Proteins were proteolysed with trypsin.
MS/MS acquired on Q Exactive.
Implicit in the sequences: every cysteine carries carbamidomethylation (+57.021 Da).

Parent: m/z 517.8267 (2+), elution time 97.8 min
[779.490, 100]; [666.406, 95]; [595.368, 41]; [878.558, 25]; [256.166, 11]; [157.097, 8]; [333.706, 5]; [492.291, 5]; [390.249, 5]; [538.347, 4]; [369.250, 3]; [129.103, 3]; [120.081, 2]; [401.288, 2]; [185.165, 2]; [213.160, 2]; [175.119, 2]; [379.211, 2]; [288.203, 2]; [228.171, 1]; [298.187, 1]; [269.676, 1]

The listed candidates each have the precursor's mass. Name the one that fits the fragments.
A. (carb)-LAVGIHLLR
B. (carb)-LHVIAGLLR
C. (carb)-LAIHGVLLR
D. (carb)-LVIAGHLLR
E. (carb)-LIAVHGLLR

D. Matched fragment ions of the b and y series: 7 for A, 5 for B, 5 for C, 15 for D and 7 for E.

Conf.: fairly confident
Peak labels: {"y1": 175.119, "y2": 288.203, "y3": 401.288, "y4": 538.347, "y4^2+": 269.676, "y5": 595.368, "y5^2+": 298.187, "y6": 666.406, "y6^2+": 333.706, "y7": 779.490, "y7^2+": 390.249, "y8": 878.558, "b1": 157.097, "b2": 256.166, "b3": 369.250, "a1": 129.103, "a2": 228.171, "int VI-CO": 185.165, "int VI": 213.160, "int IAGH": 379.211}